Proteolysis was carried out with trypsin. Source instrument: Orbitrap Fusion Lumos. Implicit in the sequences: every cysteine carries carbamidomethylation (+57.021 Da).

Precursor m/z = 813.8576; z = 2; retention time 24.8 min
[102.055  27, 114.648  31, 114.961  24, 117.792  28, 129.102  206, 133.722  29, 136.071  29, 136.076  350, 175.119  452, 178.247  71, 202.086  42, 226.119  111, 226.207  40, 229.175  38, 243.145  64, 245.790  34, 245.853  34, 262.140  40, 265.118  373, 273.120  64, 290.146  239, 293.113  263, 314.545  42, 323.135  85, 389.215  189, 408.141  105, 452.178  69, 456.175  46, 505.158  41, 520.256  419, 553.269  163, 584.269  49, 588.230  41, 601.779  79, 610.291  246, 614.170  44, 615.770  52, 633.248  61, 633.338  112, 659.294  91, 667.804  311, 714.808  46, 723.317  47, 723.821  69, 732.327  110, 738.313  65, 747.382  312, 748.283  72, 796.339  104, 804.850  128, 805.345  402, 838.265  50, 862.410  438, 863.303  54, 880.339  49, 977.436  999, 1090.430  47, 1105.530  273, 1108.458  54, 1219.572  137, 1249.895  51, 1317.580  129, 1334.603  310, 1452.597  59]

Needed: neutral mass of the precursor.
Neutral mass: 1625.701 Da; formula: (m/z − 1.00728) × 2.

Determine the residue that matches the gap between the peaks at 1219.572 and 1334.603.
A difference of 115.031 is observed; it matches asparagine (N) with deamidation, residue mass 115.027.

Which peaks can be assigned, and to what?
  175.119 y1
  290.146 y2
  389.215 y3
  520.256 y4
  633.338 y5
  747.382 y6
  862.410 y7
  977.436 y8
  1105.530 y9
  553.269 y9++
  1219.572 y10
  610.291 y10++
  1334.603 y11
  667.804 y11++
  732.327 y12++
  293.113 b2
  408.141 b3
  880.339 b7
  1452.597 b12
  273.120 y2-NH3
  601.779 y10-NH3++
  1317.580 y11-NH3
  659.294 y11-NH3++
  723.317 y12-H2O++
  505.158 b4-NH3
  633.248 b5-NH3
  748.283 b6-NH3
  863.303 b7-NH3
  1090.430 b9-NH3
  265.118 a2
  804.850 parent-H2O++
  805.345 parent-NH3++
  243.145 int. NK
  102.055 imm(E)
  136.076 imm(Y)
  723.821 y12-H2O++ M+1

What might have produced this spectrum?
YEN[Deamidated]NKDDNIMVDR
Confidence: 99%
Alternative assignments: none

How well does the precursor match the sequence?
Referenced to the computed m/z of 813.8569, the error is +0.9 ppm.

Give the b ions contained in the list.
b2, b3, b7 and b12.